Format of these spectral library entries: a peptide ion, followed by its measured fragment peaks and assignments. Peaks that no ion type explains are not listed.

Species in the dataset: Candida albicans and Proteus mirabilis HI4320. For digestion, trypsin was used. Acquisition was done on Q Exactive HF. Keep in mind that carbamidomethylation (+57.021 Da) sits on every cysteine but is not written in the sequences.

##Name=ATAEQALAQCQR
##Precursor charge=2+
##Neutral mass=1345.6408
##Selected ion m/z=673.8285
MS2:
(133.043 389) = immonium C(cam)
(145.097 274) = a2+
(155.081 635) = b2-H2O+
(158.092 176) = y1-NH3+
(173.092 332) = b2+
(175.120 701) = y1+
(185.128 105) = int. AL
(200.103 157) = int. QA
(201.087 427) = int. AE
(226.118 611) = b3-H2O+
(240.098 188) = int. EQ-H2O
(244.129 179) = b3+
(258.108 158) = int. EQ
(302.135 116) = int. TAE
(303.176 110) = y2+
(311.134 210) = int. AEQ-H2O
(329.145 261) = int. AEQ
(355.161 119) = b4-H2O+
(373.169 154) = b4+
(446.180 161) = y3-NH3+
(463.210 272) = y3+
(501.227 107) = b5+
(574.241 106) = y4-NH3+
(591.269 361) = y4+
(662.297 999) = y5+
(775.388 733) = y6+
(846.425 880) = y7+
(957.459 180) = y8-NH3+
(974.479 434) = y8+
(1103.517 197) = y9+
Reliability: almost certain

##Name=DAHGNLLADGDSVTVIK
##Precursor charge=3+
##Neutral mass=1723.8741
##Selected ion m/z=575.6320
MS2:
(129.102 146) = y1-H2O+
(130.086 138) = y1-NH3+
(147.112 250) = y1+
(159.076 58) = a2+
(173.055 77) = int. DG
(173.128 58) = int. VT-CO
(183.112 56) = int. VT-H2O
(187.071 132) = b2+
(187.108 66) = int. SV
(195.088 57) = int. HG
(201.123 154) = int. VT
(209.103 53) = int. AH
(260.197 227) = y2+
(270.143 84) = int. SVT-H2O
(288.081 89) = int. DGD
(288.155 71) = int. SVT
(306.119 70) = b3-H2O+
(309.129 113) = int. HGN
(324.128 234) = b3+
(359.264 117) = y3+
(381.153 182) = b4+
(422.213 57) = int. HGNL
(460.316 208) = y4+
(467.200 131) = a5+
(495.193 686) = b5+
(559.380 110) = y5+
(580.283 319) = a6+
(590.268 93) = b6-H2O+
(591.252 99) = b6-NH3+
(608.277 999) = b6+
(646.404 142) = y6+
(693.367 66) = a7+
(721.355 142) = b7+
(818.461 151) = y8+
(933.491 112) = y9+
(1004.512 89) = y10+
Reliability: almost certain

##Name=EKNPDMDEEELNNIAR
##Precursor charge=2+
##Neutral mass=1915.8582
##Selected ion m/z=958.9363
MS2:
(158.092 62) = y1-NH3+
(175.119 313) = y1+
(184.108 43) = int. NP-CO
(185.091 132) = int. PD-CO
(212.103 203) = int. NP
(213.087 302) = int. PD
(240.134 999) = b2-H2O+
(243.144 44) = int. KN
(246.155 215) = y2+
(258.144 280) = b2+
(327.129 73) = int. NPD
(344.127 66) = int. PDM
(354.176 226) = b3-H2O+
(355.159 125) = b3-NH3+
(359.239 104) = y3+
(372.187 710) = b3+
(456.256 46) = y4-NH3+
(459.153 228) = int. PDMD
(473.282 128) = y4+
(566.260 39) = b5-H2O+
(587.324 251) = y5+
(700.411 391) = y6+
(717.237 52) = int. PDMDEE
(829.450 347) = y7+
(1069.528 117) = y9-H2O+
(1087.536 475) = y9+
(1202.565 420) = y10+
(1333.600 404) = y11+
(1448.631 188) = y12+
(1527.674 39) = y13-H2O+
(1545.683 826) = y13+
(1659.716 152) = y14+
Reliability: almost certain

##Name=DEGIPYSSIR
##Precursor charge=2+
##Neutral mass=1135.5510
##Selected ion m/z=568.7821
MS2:
(136.076 175) = immonium Y
(158.094 57) = y1-NH3+
(173.129 44) = int. SI-CO
(175.119 287) = y1+
(201.124 69) = int. SI
(217.082 516) = a2+
(227.067 28) = b2-H2O+
(233.128 137) = int. PY-CO
(245.077 763) = b2+
(261.124 74) = int. PY
(268.166 36) = int. GIP
(271.177 38) = y2-NH3+
(284.088 68) = b3-H2O+
(288.204 36) = y2+
(302.098 712) = b3+
(348.156 40) = int. PYS
(435.191 31) = int. PYSS
(462.272 117) = y4+
(608.309 27) = y5-NH3+
(625.332 60) = y5+
(704.370 70) = y6-H2O+
(705.361 81) = y6-NH3+
(722.384 999) = y6+
(892.492 77) = y8+
Reliability: almost certain

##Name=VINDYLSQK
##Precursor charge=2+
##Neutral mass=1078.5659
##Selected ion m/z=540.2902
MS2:
(129.102 823) = y1-H2O+
(130.086 470) = y1-NH3+
(136.076 675) = immonium Y
(147.113 624) = y1+
(185.165 999) = a2+
(213.160 122) = b2+
(258.147 185) = y2-NH3+
(362.203 408) = y3+
(393.139 546) = int. NDY
(475.292 141) = y4+
(506.223 202) = int. INDY
(638.346 137) = y5+
(867.419 171) = y7+
Reliability: almost certain

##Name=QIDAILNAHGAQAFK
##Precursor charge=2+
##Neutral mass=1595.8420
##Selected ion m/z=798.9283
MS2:
(120.081 272) = immonium F
(129.066 445) = int. GA
(129.103 268) = y1-H2O+
(130.087 197) = y1-NH3+
(147.113 296) = y1+
(185.128 72) = int. AI
(200.104 71) = int. AQ
(214.155 999) = a2+
(224.139 140) = b2-H2O+
(225.123 343) = b2-NH3+
(229.118 92) = int. ID
(242.150 280) = b2+
(257.123 129) = int. GAQ
(266.124 77) = int. AHG
(276.168 80) = y2-H2O+
(294.180 232) = y2+
(300.156 290) = int. IDA
(328.160 130) = int. GAQA
(339.167 370) = b3-H2O+
(340.150 830) = b3-NH3+
(357.175 264) = b3+
(365.218 159) = y3+
(394.183 104) = int. HGAQ
(410.203 481) = b4-H2O+
(411.187 726) = b4-NH3+
(413.237 89) = int. IDAI
(428.213 470) = b4+
(436.229 85) = int. LNAH
(476.252 84) = y4-NH3+
(523.288 134) = b5-H2O+
(524.271 161) = b5-NH3+
(564.309 199) = y5+
(621.336 555) = y6+
(758.397 424) = y7+
(829.435 238) = y8+
(943.476 397) = y9+
(1056.558 446) = y10+
(1240.671 72) = y12+
(1355.701 221) = y13+
Reliability: almost certain